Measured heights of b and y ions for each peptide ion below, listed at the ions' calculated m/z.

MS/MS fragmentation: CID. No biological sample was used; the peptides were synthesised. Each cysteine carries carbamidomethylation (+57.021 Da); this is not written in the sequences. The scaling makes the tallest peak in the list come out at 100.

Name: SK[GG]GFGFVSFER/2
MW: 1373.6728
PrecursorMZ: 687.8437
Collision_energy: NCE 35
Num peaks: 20
296.148 1 b_5^2
304.162 3 y_2
330.177 16 b_2
369.682 2 b_6^2
387.199 6 b_3
451.230 8 y_3
534.267 13 b_4
538.262 38 y_4
591.289 4 b_5
637.330 21 y_5
644.328 6 y_10^2
738.357 10 b_6
784.399 10 y_6
837.425 19 b_7
841.420 43 y_7
924.457 5 b_8
988.489 17 y_8
1045.510 100 y_9
1071.526 3 b_9
1200.568 4 b_10

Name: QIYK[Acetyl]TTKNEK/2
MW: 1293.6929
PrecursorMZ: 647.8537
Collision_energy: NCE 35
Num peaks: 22
242.150 11 b_2
276.155 8 y_2
389.211 2 b_6^2
390.198 36 y_3
405.213 24 b_3
445.751 17 y_7^2
453.258 2 b_7^2
510.280 5 b_8^2
518.293 27 y_4
527.282 97 y_8^2
575.319 36 b_4
583.824 24 y_9^2
619.341 35 y_5
676.366 4 b_5
720.389 88 y_6
777.414 6 b_6
890.494 42 y_7
905.509 10 b_7
1019.552 7 b_8
1053.557 100 y_8
1148.595 28 b_9
1166.642 9 y_9

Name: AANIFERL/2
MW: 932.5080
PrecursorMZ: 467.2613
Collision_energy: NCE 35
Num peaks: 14
143.081 2 b_2
257.124 16 b_3
288.203 7 y_2
370.208 37 b_4
396.224 23 y_6^2
401.714 12 b_7^2
417.246 18 y_3
431.743 3 y_7^2
517.277 8 b_5
564.314 100 y_4
646.320 3 b_6
677.398 14 y_5
791.441 15 y_6
802.421 7 b_7

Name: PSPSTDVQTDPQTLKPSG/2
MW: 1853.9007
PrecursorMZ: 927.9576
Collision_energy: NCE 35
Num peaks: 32
369.177 2 b_4
388.219 15 y_4
470.225 2 b_5
501.303 4 y_5
585.251 12 b_6
586.301 2 y_11^2
602.351 8 y_6
684.320 11 b_7
693.349 1 y_13^2
730.409 2 y_7
743.873 2 y_14^2
787.389 1 y_15^2
798.399 2 b_15^2
812.378 11 b_8
827.462 100 y_8
835.915 86 y_16^2
846.926 3 b_16^2
879.431 11 y_17^2
890.442 10 b_17^2
913.426 4 b_9
942.489 9 y_9
1028.453 84 b_10
1043.537 13 y_10
1171.595 15 y_11
1253.564 6 b_12
1270.664 14 y_12
1354.612 5 b_13
1385.691 5 y_13
1467.696 21 b_14
1486.738 3 y_14
1595.791 13 b_15
1670.823 2 y_16

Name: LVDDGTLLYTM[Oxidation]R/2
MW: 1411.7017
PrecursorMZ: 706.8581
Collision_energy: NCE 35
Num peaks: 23
213.160 4 b_2
322.154 5 y_2
328.187 5 b_3
406.720 1 y_6^2
423.202 37 y_3
443.214 8 b_4
485.755 1 y_8^2
500.235 6 b_5
586.265 100 y_4
600.782 30 y_10^2
601.283 19 b_6
650.316 4 y_11^2
699.349 65 y_5
714.367 5 b_7
812.433 36 y_6
827.451 33 b_8
913.481 10 y_7
970.503 20 y_8
990.514 17 b_9
1085.530 12 y_9
1091.562 3 b_10
1200.557 41 y_10
1238.597 2 b_11

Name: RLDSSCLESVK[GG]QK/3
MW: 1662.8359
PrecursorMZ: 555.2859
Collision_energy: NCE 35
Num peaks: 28
259.158 1 y_3^2
270.192 2 b_2
275.171 6 y_2
280.145 3 b_5^2
308.692 2 y_4^2
352.208 8 y_5^2
360.161 3 b_6^2
385.219 8 b_3
416.703 18 b_7^2
472.251 12 b_4
473.272 11 y_7^2
481.224 20 b_8^2
517.309 100 y_3
524.740 20 b_9^2
559.283 6 b_5
574.274 2 b_10^2
616.378 19 y_4
640.319 3 y_10^2
695.343 9 b_11^2
703.410 61 y_5
719.314 48 b_6
754.375 1 y_12^2
759.372 13 b_12^2
832.452 62 y_6
945.536 5 y_7
961.441 12 b_8
1048.473 4 b_9
1147.541 8 b_10

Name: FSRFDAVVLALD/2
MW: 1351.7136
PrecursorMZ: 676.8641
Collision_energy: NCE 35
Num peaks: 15
247.129 9 y_2
318.166 5 y_3
431.250 9 y_4
518.285 9 b_9^2
530.318 9 y_5
553.803 100 b_10^2
603.330 2 y_11^2
610.345 90 b_11^2
629.387 2 y_6
653.304 3 b_5
724.341 2 b_6
823.410 12 b_7
922.478 18 b_8
1035.562 18 b_9
1106.599 29 b_10

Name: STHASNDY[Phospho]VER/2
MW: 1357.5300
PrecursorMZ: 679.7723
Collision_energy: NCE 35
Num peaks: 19
304.162 2 y_2
326.146 11 b_3
397.183 13 b_4
403.230 2 y_3
484.215 4 b_5
585.732 100 y_9^2
592.716 2 b_10^2
598.258 2 b_6
636.256 6 y_10^2
646.260 15 y_4
713.285 7 b_7
761.287 6 y_5
875.329 10 y_6
956.315 1 b_8
962.362 50 y_7
1033.399 40 y_8
1055.383 2 b_9
1170.458 2 y_9
1184.426 4 b_10

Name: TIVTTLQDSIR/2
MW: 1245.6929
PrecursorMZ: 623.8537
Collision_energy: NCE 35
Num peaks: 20
215.139 33 b_2
288.203 12 y_2
314.207 22 b_3
375.235 14 y_3
415.255 13 b_4
416.730 4 y_7^2
467.254 4 y_8^2
490.262 34 y_4
516.303 64 b_5
573.330 2 y_10^2
618.321 7 y_5
629.387 5 b_6
731.405 53 y_6
757.445 11 b_7
832.452 49 y_7
872.472 8 b_8
933.500 99 y_8
959.504 9 b_9
1032.568 100 y_9
1072.589 5 b_10

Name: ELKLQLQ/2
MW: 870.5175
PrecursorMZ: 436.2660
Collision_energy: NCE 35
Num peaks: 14
147.076 90 y_1
242.660 10 b_4^2
243.134 27 b_2
260.160 100 y_2
315.203 6 y_5^2
363.231 12 b_6^2
371.229 31 b_3
388.219 16 y_3
484.313 6 b_4
501.303 16 y_4
612.372 14 b_5
629.398 35 y_5
725.456 24 b_6
742.482 2 y_6

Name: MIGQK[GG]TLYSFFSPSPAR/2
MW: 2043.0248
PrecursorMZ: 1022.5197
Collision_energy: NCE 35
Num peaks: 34
343.209 6 y_3
430.241 6 y_4
527.294 50 y_5
568.792 2 b_9^2
579.783 1 y_10^2
614.326 69 y_6
642.326 7 b_10^2
672.350 12 b_5
715.860 1 b_11^2
759.376 1 b_12^2
761.394 38 y_7
773.397 11 b_6
807.903 10 b_13^2
851.419 3 b_14^2
871.947 4 y_14^2
886.482 22 b_7
899.945 1 b_15^2
900.457 54 y_15^2
908.462 39 y_8
935.464 3 b_16^2
956.999 13 y_16^2
995.495 100 y_9
1049.545 26 b_8
1136.577 13 b_9
1158.558 75 y_10
1271.642 37 y_11
1283.645 14 b_10
1372.690 64 y_12
1430.714 33 b_11
1517.746 25 b_12
1614.828 19 y_13
1701.830 5 b_14
1799.907 3 y_15
1869.920 4 b_16